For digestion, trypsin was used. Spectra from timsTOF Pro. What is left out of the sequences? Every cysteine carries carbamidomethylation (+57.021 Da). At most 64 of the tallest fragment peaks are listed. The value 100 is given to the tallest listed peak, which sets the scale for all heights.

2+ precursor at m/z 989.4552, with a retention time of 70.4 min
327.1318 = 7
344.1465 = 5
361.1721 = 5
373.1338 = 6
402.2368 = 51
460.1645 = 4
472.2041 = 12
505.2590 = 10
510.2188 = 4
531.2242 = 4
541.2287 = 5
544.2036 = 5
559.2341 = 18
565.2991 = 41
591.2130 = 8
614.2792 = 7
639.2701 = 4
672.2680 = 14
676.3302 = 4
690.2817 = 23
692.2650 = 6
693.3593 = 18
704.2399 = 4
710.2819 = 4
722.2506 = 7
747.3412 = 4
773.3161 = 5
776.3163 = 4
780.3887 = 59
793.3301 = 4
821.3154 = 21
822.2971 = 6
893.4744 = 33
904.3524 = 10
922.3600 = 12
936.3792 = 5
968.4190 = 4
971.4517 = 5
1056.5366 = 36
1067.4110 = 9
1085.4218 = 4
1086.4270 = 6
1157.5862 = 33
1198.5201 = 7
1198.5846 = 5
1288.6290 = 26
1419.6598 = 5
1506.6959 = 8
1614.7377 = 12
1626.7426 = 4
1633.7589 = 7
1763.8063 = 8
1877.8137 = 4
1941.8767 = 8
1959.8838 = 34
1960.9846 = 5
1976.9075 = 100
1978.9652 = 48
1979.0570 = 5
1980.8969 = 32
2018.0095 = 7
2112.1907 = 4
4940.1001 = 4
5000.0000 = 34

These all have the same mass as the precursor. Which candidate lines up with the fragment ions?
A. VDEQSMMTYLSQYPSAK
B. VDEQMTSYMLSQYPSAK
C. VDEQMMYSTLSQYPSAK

It's A: VDEQSMMTYLSQYPSAK. Matched b and y fragment ions: 19 for A, 11 for B and 11 for C.

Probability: 0.99
Identified fragments: y4 = 402.2368; y5 = 565.2991; y6 = 693.3593; y7 = 780.3887; y8 = 893.4744; y9 = 1056.5366; y10 = 1157.5862; y11 = 1288.6290; y12 = 1419.6598; y13 = 1506.6959; y15 = 1763.8063; b3 = 344.1465; b4 = 472.2041; b5 = 559.2341; b6 = 690.2817; b7 = 821.3154; b8 = 922.3600; b9 = 1085.4218; b10 = 1198.5201; y6-NH3 = 676.3302; b5-H2O = 541.2287; b6-H2O = 672.2680; b8-H2O = 904.3524; b9-H2O = 1067.4110; internal DEQ = 373.1338; internal DEQS = 460.1645